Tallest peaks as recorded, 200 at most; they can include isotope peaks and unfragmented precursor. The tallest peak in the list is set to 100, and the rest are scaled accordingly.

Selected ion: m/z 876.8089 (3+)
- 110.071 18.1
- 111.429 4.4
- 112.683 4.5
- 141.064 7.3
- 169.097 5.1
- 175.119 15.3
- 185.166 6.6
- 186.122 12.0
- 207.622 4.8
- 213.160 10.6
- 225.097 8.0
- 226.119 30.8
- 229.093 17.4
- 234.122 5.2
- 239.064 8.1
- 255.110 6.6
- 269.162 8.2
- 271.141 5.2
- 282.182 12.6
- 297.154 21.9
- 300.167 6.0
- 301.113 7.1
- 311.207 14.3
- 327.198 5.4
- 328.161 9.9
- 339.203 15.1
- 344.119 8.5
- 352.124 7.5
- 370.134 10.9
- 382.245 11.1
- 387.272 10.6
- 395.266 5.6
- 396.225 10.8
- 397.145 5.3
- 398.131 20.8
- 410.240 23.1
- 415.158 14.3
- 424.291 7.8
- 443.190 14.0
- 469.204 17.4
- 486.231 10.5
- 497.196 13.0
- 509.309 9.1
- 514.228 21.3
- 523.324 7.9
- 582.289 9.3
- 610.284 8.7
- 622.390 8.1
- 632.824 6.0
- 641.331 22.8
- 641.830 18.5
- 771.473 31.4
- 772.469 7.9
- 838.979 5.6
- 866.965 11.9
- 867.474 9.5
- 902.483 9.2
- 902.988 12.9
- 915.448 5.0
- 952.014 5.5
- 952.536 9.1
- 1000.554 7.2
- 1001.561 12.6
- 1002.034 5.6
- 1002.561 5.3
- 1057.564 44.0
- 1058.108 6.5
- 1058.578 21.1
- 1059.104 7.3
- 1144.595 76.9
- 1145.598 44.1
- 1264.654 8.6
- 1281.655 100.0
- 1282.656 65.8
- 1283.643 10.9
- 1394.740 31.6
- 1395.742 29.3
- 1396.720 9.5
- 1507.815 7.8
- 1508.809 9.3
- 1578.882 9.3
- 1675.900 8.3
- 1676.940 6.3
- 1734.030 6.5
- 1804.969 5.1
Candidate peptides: {"ADGGNVLVVAGPALIHSGGGDALAELVR": 0.99}
Modified residues: none; Chemical formula: C114H190N34O37; Theoretical neutral mass: 2627.4031 Da; Matched intensity: 72%; Bond coverage: 18 of 27; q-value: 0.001; Precursor neutral mass: 2627.405 Da
Explained peaks:
y1+: 175.119
y3+: 387.272
y7+: 771.473
y10+: 1000.554
y11+: 1057.564
y12+: 1144.595
y13+: 1281.655
y13++: 641.331
y14+: 1394.740
y15+: 1507.815
y16+: 1578.882
y17+: 1675.900
y18++: 866.965
y19++: 902.483
y20++: 952.014
y21++: 1001.561
y22++: 1058.108
b4+: 301.113
b5+: 415.158
b6+: 514.228
y13-NH3++: 632.824
b5-H2O+: 397.145
b5-NH3+: 398.131
b6-NH3+: 497.196
b7-NH3+: 610.284
a6+: 486.231
int PA: 169.097
int VL-CO: 185.166
int VL: 213.160
int HS: 225.097
int AGP: 226.119
int GGN: 229.093
int GNV: 271.141
int PAL: 282.182
int AGPA: 297.154
int GGNV: 328.161
int GPAL: 339.203
int DGGN: 344.119
int PALI: 395.266
immonium H: 110.071
y13++ 13C: 641.830
y18++ 13C: 867.474
y19++ 13C: 902.988
y12+ 13C: 1145.598
y13+ 13C: 1282.656
y14+ 13C: 1395.742
y15+ 13C: 1508.809

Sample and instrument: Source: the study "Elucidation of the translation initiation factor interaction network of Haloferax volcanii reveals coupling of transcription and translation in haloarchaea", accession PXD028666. Material from Haloferax volcanii was analysed. Sample details: material: cytoplasmic extract, nickel affinity eluate; extract: His6-tag co-affinity isolation, tryptic digest. Protein digestion was performed with trypsin. MS2 spectra: HCD, acquired on LTQ Orbitrap Velos.